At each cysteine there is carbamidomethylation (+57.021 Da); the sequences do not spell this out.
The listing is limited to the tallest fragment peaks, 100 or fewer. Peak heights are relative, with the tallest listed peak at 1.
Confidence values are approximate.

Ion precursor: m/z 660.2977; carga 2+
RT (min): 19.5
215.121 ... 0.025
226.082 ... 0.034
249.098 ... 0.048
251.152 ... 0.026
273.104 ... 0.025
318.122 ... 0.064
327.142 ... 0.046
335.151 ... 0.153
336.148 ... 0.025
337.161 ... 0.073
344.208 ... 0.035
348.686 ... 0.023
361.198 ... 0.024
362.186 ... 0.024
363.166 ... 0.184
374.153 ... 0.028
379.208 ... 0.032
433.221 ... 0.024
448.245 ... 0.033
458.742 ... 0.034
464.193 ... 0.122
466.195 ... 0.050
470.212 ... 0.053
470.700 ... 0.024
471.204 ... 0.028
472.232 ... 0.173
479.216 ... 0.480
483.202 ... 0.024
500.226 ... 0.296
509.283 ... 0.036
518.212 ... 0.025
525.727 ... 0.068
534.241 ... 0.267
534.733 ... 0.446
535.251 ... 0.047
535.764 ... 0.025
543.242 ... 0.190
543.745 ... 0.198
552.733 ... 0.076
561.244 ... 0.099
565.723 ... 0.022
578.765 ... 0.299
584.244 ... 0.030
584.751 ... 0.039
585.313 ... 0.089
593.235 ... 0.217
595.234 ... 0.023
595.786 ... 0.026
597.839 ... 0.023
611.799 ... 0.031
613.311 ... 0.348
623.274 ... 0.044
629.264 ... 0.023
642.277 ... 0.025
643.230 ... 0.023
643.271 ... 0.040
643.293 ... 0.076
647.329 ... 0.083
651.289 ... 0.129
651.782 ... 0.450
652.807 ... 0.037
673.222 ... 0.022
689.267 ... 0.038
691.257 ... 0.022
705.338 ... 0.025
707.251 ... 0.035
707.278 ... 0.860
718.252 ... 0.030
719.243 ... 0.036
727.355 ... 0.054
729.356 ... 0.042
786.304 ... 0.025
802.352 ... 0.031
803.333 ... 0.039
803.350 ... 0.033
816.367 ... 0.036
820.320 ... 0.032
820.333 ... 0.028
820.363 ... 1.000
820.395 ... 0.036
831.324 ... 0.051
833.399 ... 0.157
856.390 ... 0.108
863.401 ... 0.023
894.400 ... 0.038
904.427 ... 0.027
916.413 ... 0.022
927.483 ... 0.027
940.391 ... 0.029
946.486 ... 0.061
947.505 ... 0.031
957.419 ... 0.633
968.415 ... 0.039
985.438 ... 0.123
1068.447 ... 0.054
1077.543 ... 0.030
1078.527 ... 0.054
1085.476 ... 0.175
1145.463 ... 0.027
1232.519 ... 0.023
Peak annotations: 335.151: y2 +CR; 464.193: y3 +E; 593.235: y4 +E; 707.278: y5 +N; 820.363: y6 +L; 957.419: y7 +H; 479.216: y7++; 1085.476: y8 +Q; 543.242: y8++; 578.765: y9++ +A; 363.166: b3 +YAQ; 500.226: b4 +H; 613.311: b5 +L; 727.355: b6 +N; 856.390: b7 +E; 985.438: b8 +E; 1145.463: b9 +C; 318.122: y2-NH3; 689.267: y5-H2O; 802.352: y6-H2O; 803.333: y6-NH3; 940.391: y7-NH3; 470.212: y7-H2O++; 470.700: y7-NH3++; 1068.447: y8-NH3; 534.241: y8-H2O++; 534.733: y8-NH3++; 483.202: b4-NH3; 968.415: b8-NH3; 472.232: a4; 585.313: a5; 651.289: parent-H2O++; 651.782: parent-NH3++; 251.152: internal HL; 337.161: internal AQH; 379.208: internal QHL; 471.204: y7-NH3++ isotope; 543.745: y8++ isotope
Best hit: YAQHLNEECR [confident, 99%]
Modified residues: only the fixed ones
Mass error: +6.4 ppm
Cleavages seen: 9 of 9
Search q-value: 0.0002

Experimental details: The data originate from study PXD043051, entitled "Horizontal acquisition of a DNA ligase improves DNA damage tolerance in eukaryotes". Organism(s): Adineta vaga. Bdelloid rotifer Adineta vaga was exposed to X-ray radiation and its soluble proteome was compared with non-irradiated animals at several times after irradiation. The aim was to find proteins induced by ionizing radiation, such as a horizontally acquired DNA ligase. The sample: material: whole animal soluble protein extract. Proteins were subjected to digestion with trypsin. Data were collected on timsTOF Pro.